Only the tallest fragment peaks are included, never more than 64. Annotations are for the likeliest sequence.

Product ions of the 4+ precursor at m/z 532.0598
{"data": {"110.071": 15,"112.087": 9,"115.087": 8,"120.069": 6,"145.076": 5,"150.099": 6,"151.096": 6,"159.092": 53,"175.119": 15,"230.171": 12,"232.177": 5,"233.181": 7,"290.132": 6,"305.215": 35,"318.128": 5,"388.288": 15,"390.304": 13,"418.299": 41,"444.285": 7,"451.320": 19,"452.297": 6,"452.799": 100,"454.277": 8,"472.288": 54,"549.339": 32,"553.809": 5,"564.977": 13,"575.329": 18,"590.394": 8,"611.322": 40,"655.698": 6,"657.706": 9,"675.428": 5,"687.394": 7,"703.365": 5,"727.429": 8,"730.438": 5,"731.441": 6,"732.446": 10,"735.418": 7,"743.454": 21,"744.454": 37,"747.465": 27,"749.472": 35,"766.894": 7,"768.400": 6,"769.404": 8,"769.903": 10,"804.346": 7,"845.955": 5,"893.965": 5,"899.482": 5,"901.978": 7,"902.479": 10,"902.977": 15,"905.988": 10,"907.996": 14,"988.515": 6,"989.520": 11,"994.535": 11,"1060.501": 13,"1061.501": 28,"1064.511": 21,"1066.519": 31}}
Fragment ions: 452.799 [y_5²⁺], 159.092 [imm(W)], 418.299 [b_1], 611.322 [b_7²⁺], 305.215 [tag ion], 549.339 [b_2], 451.320 [y_1], 390.304 [a_1], 112.087 [imm(R-NH3)], 454.277 [int. PSLR], 590.394 [y_2-NH3], 444.285 [y_5-NH3²⁺], 735.418 [b_3], 687.394 [y_9-NH3²⁺], 703.365 [b_9²⁺], 845.955 [y_11-NH3²⁺], 553.809 [b_6²⁺]
Putative peptide: (tmtpro)-IMWSQRDPSLRK(tmtpro)
Certainty: almost certain
Modifications: a TMTpro tag on the N-terminus and a TMTpro tag on K12; Calculated monoisotopic mass: 2124.2123 Da; Error: -1.0 ppm; Bond coverage: 7 of 11; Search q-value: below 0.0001; Observed mass: 2124.210 Da

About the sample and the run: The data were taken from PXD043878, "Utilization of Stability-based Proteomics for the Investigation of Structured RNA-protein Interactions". The specimen is from Homo sapiens. Sample conditions: strain: LNCaP; material: nuclear lysate. Proteolytic enzyme: trypsin. Mass spectrometer: Orbitrap Exploris 480. Fragmentation method: HCD.